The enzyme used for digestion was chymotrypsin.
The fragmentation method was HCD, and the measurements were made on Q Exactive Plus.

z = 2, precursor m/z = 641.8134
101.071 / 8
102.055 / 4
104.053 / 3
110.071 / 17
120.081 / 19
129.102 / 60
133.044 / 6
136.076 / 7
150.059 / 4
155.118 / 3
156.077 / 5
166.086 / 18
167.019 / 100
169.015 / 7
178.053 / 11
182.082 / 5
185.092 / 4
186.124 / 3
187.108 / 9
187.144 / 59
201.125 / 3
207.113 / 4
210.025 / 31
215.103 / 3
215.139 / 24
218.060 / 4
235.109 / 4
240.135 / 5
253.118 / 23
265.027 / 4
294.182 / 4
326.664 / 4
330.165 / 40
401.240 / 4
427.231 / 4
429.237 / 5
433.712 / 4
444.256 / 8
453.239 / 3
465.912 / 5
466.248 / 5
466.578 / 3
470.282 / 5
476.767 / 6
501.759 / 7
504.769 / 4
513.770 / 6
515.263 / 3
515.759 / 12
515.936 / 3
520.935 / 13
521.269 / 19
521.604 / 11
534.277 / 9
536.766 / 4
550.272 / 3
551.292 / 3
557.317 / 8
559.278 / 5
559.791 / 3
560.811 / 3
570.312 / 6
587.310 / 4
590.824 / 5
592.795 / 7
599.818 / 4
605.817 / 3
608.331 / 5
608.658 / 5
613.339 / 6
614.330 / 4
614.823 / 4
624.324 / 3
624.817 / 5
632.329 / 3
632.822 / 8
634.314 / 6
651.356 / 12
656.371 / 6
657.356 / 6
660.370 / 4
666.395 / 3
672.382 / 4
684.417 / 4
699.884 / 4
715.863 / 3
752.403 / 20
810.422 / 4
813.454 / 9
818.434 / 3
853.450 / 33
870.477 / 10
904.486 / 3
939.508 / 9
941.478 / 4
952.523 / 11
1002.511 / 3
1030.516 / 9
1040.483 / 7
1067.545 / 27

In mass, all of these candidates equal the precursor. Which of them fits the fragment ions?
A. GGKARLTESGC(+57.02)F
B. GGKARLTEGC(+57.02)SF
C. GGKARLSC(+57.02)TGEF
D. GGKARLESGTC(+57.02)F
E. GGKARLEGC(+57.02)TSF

B fits best. Matches among the b and y ions: 6 for A, 10 for B, 5 for C, 4 for D and 7 for E.

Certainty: near certain
Fragment ions:
m/z 853.450: b9-NH3
m/z 253.118: y2
m/z 120.081: imm. F
m/z 166.086: y1
m/z 515.759: b10++
m/z 870.477: b9
m/z 813.454: b8
m/z 1030.516: b10
m/z 1040.483: y9
m/z 133.044: imm. C(cam)
m/z 559.278: b11++
m/z 470.282: b5
m/z 427.231: b9-NH3++
m/z 235.109: y2-H2O
m/z 684.417: b7
m/z 102.055: imm. E
m/z 550.272: b11-H2O++
m/z 1002.511: a10